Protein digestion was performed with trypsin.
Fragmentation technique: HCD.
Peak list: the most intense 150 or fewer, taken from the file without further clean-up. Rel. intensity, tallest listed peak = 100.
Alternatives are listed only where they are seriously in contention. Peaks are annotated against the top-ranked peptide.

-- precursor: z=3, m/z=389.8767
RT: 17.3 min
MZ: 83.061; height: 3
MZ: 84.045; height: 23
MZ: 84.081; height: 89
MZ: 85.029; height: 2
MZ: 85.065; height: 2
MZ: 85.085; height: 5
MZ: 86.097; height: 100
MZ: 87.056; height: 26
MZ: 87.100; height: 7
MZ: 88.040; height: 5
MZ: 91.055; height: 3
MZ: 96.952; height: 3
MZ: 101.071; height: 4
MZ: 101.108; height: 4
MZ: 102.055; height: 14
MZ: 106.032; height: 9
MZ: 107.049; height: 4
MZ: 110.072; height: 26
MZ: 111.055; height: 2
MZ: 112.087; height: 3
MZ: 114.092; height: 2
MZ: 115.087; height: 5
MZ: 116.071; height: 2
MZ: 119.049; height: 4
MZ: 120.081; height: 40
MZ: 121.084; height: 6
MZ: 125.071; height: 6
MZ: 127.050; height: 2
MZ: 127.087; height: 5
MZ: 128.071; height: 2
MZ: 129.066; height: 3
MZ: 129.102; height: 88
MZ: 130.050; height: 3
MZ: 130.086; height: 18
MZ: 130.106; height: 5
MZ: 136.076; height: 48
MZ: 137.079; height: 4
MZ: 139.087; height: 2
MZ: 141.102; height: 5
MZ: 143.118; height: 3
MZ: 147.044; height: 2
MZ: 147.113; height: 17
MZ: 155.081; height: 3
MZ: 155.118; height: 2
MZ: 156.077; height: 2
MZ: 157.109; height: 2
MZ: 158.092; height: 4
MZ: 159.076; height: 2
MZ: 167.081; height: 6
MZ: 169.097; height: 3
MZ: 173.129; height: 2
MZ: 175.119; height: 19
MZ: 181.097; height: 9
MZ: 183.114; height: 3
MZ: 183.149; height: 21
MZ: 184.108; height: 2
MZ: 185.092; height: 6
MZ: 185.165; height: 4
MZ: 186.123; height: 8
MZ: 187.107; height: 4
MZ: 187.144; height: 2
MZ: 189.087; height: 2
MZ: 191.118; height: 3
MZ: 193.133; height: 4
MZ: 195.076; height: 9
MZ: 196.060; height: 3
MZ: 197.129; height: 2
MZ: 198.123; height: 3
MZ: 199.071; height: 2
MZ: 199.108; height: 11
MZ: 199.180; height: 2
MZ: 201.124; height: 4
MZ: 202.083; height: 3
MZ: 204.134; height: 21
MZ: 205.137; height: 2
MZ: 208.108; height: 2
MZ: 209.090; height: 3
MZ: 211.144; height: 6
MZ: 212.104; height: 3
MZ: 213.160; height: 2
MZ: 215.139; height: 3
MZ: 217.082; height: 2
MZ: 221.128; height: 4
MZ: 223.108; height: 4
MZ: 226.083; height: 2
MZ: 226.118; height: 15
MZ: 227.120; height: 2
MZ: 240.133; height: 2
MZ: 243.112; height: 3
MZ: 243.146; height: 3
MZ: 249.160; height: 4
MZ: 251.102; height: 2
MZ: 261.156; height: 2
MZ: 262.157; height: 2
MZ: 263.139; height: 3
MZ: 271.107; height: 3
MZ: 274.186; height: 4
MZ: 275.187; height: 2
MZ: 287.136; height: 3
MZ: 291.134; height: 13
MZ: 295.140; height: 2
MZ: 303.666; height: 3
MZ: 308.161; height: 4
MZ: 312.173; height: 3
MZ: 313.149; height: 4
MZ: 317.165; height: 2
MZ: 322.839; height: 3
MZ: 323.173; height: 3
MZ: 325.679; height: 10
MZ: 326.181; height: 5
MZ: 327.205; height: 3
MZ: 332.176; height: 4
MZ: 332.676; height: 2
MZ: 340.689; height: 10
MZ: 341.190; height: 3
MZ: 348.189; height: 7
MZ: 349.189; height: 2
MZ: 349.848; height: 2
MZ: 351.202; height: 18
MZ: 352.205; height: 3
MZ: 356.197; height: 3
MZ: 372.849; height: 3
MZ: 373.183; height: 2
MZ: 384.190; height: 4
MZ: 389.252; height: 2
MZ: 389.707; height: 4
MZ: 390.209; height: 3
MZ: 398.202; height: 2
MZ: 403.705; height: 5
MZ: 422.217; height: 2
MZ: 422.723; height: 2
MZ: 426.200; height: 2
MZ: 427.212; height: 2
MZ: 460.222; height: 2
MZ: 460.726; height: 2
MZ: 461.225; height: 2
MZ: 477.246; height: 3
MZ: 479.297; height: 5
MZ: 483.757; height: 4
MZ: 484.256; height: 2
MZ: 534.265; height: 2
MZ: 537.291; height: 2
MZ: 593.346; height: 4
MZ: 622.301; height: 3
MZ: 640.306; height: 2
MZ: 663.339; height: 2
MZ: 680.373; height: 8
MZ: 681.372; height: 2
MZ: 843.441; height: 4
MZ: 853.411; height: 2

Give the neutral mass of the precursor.
1166.608 Da, i.e. (m/z − 1.00728) × 3.

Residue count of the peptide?
Peptide length = 10 residues.

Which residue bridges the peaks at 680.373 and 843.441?
They sit 163.068 apart, and that matches tyrosine (Y) (residue mass 163.063).

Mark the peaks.
Imm-L/I	86.10
Imm-K-NH3	84.08
y1-H2O	129.10
Imm-Y	136.08
Imm-F	120.08
a1	87.06
y2	204.13
y3	351.20
y1-NH3	130.09
y1	147.11
y6^2+	340.69
b2-NH3	195.08
y2-H2O	186.12
y6	680.37
Imm-L/I isotope	87.10
Imm-F isotope	121.08
Imm-K-NH3 isotope	85.09
y1-H2O isotope	130.11
y4	479.30
y6-NH3^2+	332.18
y2-NH3	187.11
y7	843.44
b3-NH3	308.16
Imm-K	101.11
y5	593.35
Imm-Y isotope	137.08
b2	212.10
int SNKF	477.25
y6^2+ isotope	341.19
y3 isotope	352.21
a2	184.11
y7^2+	422.22
y2 isotope	205.14
y6-NH3	663.34
y6 isotope	681.37
y6-NH3^2+ isotope	332.68

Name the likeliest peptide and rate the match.
NPIYSNKFGK (near certain)